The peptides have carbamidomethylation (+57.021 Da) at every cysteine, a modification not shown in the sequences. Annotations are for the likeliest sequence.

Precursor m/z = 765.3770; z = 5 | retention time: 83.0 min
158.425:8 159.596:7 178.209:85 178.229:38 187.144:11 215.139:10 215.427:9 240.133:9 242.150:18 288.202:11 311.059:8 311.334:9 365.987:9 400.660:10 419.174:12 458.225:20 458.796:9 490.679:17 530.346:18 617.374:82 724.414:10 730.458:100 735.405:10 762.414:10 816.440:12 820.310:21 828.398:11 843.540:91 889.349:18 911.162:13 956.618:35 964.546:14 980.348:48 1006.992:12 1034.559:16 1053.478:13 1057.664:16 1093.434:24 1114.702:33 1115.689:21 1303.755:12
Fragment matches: y2 at 288.202, y3 at 530.346, y4 at 617.374, y5 at 730.458, y6 at 843.540, y7 at 956.618, y8 at 1057.664, y9 at 1114.702, b4 at 458.225, b7 at 820.310, b8 at 980.348, b8^2 at 490.679, b9 at 1093.434, b2-18 at 240.133, int(LT-28) at 187.144, int(LT) at 215.139, int(LQ) at 242.150
Top hit: KEAESCDCLQGFQLTHSLGGGTGSGMGTLLISK(+114.04)IR
Probability correct: 45%
Lower-ranked matches: KEAESCDCLQGFQLTHSLGGGTGSGMGTLLLSK(+114.04)IR [45%]

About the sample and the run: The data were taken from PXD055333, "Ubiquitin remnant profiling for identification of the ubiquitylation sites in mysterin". Sample: Homo sapiens. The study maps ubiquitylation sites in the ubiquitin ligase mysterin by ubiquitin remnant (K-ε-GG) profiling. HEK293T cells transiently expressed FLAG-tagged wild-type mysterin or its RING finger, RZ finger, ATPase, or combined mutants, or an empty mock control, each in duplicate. Sample conditions: strain: HEK293T; material: cells; genotype: mysterin RING finger mutant (H4014N) overexpression; extract: K-ε-GG ubiquitin remnant peptide enrichment. Digestion was done with trypsin. Acquisition: HCD on Orbitrap Fusion Lumos.